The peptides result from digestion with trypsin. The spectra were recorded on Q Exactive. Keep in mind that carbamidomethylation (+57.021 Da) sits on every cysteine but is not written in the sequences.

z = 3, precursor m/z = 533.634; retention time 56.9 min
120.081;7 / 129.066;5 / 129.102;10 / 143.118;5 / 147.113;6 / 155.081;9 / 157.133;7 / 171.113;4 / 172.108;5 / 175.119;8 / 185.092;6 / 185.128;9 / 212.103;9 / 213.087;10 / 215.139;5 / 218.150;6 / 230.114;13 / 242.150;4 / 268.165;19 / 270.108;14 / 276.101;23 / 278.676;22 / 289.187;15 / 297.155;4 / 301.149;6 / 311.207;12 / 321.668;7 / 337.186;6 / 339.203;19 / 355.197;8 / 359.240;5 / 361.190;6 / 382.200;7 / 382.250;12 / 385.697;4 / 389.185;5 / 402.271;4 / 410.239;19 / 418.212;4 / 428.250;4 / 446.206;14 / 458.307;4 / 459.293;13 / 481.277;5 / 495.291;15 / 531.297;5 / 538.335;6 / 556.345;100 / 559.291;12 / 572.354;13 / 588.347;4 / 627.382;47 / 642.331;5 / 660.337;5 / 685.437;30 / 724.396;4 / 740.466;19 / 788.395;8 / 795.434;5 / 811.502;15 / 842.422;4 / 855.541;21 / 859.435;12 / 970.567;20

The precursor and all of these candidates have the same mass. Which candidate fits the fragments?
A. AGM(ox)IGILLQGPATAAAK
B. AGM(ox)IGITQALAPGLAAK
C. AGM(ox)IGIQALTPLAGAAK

B, sequence AGM(ox)IGITQALAPGLAAK.

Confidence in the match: almost certain, 99%
Ion assignments: 129.066 [b2], 129.102 [y1-H2O], 143.118 [IG-CO internal], 147.113 [y1], 155.081 [PG internal], 157.133 [AL-CO internal], 171.113 [IG internal], 185.128 [AL internal], 212.103 [b3-CH4SO], 215.139 [IT internal], 218.150 [y2], 230.114 [TQ internal], 242.150 [GLA internal], 268.165 [PGL internal], 276.101 [b3], 278.676 [y6^2+], 289.187 [y3], 301.149 [TQA internal], 339.203 [LAPG internal], 361.190 [a4], 389.185 [b4], 402.271 [y4], 410.239 [PGLAA internal], 418.212 [a5], 446.206 [b5], 459.293 [y5], 495.291 [b6-CH4SO], 531.297 [a6], 556.345 [y6], 559.291 [b6], 627.382 [y7], 642.331 [b7-H2O], 660.337 [b7], 724.396 [b8-CH4SO], 740.466 [y8], 788.395 [b8], 795.434 [b9-CH4SO], 811.502 [y9], 859.435 [b9]